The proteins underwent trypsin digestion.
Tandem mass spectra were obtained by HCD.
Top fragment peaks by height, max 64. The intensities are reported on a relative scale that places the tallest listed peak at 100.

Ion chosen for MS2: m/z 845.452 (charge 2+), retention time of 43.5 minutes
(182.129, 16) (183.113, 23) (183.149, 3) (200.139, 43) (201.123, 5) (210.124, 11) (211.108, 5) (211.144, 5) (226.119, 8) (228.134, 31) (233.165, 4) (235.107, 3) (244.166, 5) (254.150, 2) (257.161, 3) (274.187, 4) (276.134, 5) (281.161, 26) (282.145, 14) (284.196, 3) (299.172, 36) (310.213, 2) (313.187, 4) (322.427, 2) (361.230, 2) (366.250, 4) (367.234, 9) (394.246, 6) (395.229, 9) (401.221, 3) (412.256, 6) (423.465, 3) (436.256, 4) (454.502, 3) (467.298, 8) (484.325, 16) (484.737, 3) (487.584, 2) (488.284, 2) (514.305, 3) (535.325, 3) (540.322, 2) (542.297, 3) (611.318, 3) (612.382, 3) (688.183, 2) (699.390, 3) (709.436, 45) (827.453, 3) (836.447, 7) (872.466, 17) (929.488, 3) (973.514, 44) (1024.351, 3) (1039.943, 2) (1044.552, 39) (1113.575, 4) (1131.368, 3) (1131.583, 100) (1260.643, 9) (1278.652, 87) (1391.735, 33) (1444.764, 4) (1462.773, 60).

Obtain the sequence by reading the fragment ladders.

The precursor has m/z 845.452 and charge 2+, which gives a neutral mass of 1688.889 Da.

y series, read from the C-terminus, beginning at water plus a proton (19.018):
y2 274.187: +255.169 = a gap consistent with R + V
y4 484.325: +210.138 = a gap consistent with L/I + P
y5 612.382: +128.057 = Q
y6 709.436: +97.054 = P
y7 872.466: +163.030 = M(+31.99)
y8 973.514: +101.048 = T
y9 1044.552: +71.038 = A
y10 1131.583: +87.031 = S
y11 1278.652: +147.069 = F
y12 1391.735: +113.083 = L/I
y13 1462.773: +71.038 = A
Spacing between the final y ion and MH+: 227.12 = a gap consistent with A + R, or L/I + N, or Q + V

From the N-terminus, the b series, with one proton (1.007) as its origin:
b2 228.134: +227.127 = a gap consistent with A + R, or L/I + N, or Q + V
b3 299.172: +71.038 = A
b4 412.256: +113.084 = L/I

That gives [227.127]ALFSATM[Dioxidation]PQ[210.138][255.169]; these steps do not settle the rest. Mass does not tell L from I, so L stands for either.

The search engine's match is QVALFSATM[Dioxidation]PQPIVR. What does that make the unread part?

The gap of 227.127 is QV, calculated 227.127.
The gap of 210.138 is PI, calculated 210.137.
The gap of 255.169 is VR, calculated 255.170.
Whole peptide: calculated 1688.892 Da, measured 1688.889.

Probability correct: 90%
What each peak is:
  183.149 int PI-CO
  200.139 a2
  210.124 b2-H2O
  211.108 b2-NH3
  211.144 int PI
  226.119 int PQ
  228.134 b2
  235.107 int FS
  257.161 y2-NH3
  274.187 y2
  281.161 b3-H2O
  282.145 b3-NH3
  284.196 int VAL
  299.172 b3
  310.213 int PIV
  394.246 b4-H2O
  395.229 b4-NH3
  412.256 b4
  436.256 int PQPI
  467.298 y4-NH3
  484.325 y4
  535.325 int PQPIV
  542.297 b5-NH3
  612.382 y5
  709.436 y6
  836.447 precursor-H2O++
  872.466 y7
  973.514 y8
  1044.552 y9
  1113.575 y10-H2O
  1131.583 y10
  1260.643 y11-H2O
  1278.652 y11
  1391.735 y12
  1444.764 y13-H2O
  1462.773 y13